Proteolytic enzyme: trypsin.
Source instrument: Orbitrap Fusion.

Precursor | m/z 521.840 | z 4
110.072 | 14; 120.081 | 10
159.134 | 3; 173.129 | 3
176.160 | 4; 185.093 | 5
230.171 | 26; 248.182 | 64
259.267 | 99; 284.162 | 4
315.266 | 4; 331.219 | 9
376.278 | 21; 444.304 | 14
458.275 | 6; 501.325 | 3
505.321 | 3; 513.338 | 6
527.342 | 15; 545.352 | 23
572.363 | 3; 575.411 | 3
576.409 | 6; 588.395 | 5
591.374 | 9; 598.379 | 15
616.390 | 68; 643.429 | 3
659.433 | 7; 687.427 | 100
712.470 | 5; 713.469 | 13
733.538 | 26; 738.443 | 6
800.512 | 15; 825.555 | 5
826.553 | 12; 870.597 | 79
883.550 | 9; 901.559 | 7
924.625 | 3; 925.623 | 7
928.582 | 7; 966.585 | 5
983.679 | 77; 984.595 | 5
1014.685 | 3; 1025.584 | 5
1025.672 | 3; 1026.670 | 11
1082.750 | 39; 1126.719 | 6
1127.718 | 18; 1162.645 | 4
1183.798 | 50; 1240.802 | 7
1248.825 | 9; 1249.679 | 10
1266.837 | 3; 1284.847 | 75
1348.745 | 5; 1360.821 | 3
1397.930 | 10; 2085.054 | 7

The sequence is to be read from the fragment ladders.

Charge 4+ and m/z 521.840 put the neutral mass of the precursor at 2083.331 Da.

y-ion ladder, read starting at the C-terminus, from H2O plus a proton (19.018):
y1 376.278: +357.260 = K(+229.16)
y2 733.538: +357.260 = K(+229.16)
y3 870.597: +137.059 = H
y4 983.679: +113.082 = L/I
y5 1082.750: +99.071 = V
y6 1183.798: +101.048 = T
y7 1284.847: +101.049 = T
y8 1397.930: +113.083 = L/I
From the last y ion to the intact peptide (MH+): 686.41 = a stretch that the mass alone does not identify

Here is the b series, read from the N-terminus and starting from a proton (1.007):
b1 331.219: +330.212 = T with the terminal +229.16
b2 444.304: +113.085 = L/I
b3 545.352: +101.048 = T
b4 616.390: +71.038 = A
b5 687.427: +71.037 = A
b6 800.512: +113.085 = L/I
b7 901.559: +101.047 = T

matched_peptide = (tmt)-TLTAAITTVLHK(tmt)K(tmt); calculated_mass = 2083.334 Da. The steps do not tell L from I, so the letters chosen there are not shown by the ladders.

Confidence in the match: 99%
Fragment ions: {"y1": 376.278, "y2": 733.538, "y3": 870.597, "y4": 983.679, "y5": 1082.750, "y6": 1183.798, "y7": 1284.847, "y8": 1397.930, "b1": 331.219, "b2": 444.304, "b3": 545.352, "b4": 616.390, "b5": 687.427, "b6": 800.512, "b7": 901.559, "y7-H2O": 1266.837, "b3-H2O": 527.342, "b4-H2O": 598.379, "b7-H2O": 883.550, "b8-H2O": 984.595, "a4": 588.395, "a5": 659.433, "imm. H": 110.072, "whole tag": 230.171}